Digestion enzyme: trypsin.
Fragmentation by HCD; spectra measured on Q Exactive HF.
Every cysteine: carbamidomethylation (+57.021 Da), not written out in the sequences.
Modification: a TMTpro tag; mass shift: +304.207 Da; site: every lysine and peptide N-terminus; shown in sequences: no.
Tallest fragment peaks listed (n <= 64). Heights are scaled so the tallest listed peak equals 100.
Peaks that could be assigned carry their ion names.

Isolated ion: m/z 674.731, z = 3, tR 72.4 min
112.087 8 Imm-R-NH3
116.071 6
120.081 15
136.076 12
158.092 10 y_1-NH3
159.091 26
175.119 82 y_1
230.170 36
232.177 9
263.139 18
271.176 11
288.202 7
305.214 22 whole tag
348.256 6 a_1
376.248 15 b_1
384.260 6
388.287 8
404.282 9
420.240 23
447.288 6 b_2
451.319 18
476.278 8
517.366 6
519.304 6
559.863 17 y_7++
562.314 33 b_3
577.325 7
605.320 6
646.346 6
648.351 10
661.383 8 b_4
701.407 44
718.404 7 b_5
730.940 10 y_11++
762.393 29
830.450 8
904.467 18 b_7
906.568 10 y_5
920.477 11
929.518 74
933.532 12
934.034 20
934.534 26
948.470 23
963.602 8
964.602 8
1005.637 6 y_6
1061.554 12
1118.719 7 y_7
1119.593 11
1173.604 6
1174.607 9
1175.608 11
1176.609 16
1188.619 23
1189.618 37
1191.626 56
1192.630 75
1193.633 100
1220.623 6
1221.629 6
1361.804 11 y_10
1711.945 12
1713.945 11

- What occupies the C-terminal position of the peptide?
  Arginine, R.

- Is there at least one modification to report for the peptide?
  No, nothing to report.

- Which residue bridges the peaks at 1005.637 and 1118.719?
  Measured gap 113.082 versus residue mass 113.084: a match to leucine or isoleucine (L/I).

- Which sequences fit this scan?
  AADVGADLVGKIER (almost certain)
Likely interfering peptide: DVEGGWLLR (2+, m/z 674.88): y_2 288.202, b_3 648.351, y_6 701.407, b_5 762.393, y_7 830.450, y_8 929.518, b_6 948.470, b_7 1061.554